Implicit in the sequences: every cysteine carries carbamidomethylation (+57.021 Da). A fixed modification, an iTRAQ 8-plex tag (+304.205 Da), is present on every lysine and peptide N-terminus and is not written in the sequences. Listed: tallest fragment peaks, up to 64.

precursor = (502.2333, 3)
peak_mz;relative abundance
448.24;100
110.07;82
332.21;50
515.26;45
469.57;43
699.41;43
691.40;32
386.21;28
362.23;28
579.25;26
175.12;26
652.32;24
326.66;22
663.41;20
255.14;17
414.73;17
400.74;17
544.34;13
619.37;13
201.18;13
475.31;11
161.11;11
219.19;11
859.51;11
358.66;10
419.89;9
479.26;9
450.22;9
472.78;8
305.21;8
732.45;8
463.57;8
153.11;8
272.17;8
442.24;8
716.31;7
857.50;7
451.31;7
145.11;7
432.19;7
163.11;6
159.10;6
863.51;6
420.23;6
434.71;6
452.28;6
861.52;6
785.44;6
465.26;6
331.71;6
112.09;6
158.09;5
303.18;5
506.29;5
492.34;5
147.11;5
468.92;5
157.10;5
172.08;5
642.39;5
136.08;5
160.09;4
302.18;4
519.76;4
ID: GLS[Phospho]FHEM[Oxidation]QR
ID confidence: 99%
Modified residues: phosphorylation on S3 and oxidation on M7 | Formula: C54[13C]7H98N18[15N]O21PS | Precursor mass error: -4.5 ppm | Intensity explained: 48%
Peak assignments: 110.07 imm. H; 515.26 y(4)-CH4SO; 469.57 p-H3PO4+++; 691.40 b(4)-H3PO4; 386.21 y(3)-CH4SO; 362.23 b(1); 579.25 y(4); 175.12 y(1); 652.32 y(5)-CH4SO; 326.66 y(5)-CH4SO++; 414.73 b(5)-H3PO4++; 544.34 b(3)-H3PO4; 475.31 b(2); 358.66 y(5)++; 479.26 b(6)-H3PO4++; 450.22 y(3); 305.21 intact tag; 716.31 y(5); 432.19 y(6)++; 112.09 imm. R-NH3; 158.09 y(1)-NH3; 303.18 y(2)

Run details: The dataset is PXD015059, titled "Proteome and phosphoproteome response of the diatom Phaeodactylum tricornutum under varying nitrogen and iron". Material from Phaeodactylum tricornutum was analysed. Conditions of this sample: material: cells; fraction: fraction 2. Acquired on LTQ Orbitrap Velos.